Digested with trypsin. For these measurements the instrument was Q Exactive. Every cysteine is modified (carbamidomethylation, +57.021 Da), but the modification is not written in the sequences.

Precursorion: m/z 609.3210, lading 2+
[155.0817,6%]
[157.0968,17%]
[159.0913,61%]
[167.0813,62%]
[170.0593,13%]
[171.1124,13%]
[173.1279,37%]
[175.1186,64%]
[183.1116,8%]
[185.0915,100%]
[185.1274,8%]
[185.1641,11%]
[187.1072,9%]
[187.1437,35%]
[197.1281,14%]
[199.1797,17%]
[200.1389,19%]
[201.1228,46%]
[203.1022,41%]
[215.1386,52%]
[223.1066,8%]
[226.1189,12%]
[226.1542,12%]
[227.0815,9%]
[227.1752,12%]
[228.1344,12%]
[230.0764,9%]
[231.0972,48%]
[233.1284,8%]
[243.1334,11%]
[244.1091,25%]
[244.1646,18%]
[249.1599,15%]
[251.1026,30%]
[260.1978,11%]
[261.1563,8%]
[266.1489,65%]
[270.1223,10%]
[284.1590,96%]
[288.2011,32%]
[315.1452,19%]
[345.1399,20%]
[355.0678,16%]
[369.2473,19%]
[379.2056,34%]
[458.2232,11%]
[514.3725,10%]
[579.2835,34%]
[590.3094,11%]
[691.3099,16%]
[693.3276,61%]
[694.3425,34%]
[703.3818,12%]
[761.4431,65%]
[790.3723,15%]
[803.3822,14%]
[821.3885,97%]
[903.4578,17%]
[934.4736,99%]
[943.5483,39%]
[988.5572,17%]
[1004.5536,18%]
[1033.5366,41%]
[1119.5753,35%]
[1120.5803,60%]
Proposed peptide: PSVIQNAEGFR (fairly confident, 90%)
Mods: none; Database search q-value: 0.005; Neutral mass: 1216.627 Da
Marked peaks: a2 = 157.0968 | b2-18 = 167.0813 | y1 = 175.1186 | b2 = 185.0915 | int(SV) = 187.1072 | b3-18 = 266.1489 | b3 = 284.1590 | y3 = 379.2056 | y5 = 579.2835 | y6 = 693.3276 | y7-18 = 803.3822 | y7 = 821.3885 | y8 = 934.4736 | y9 = 1033.5366 | y10 = 1120.5803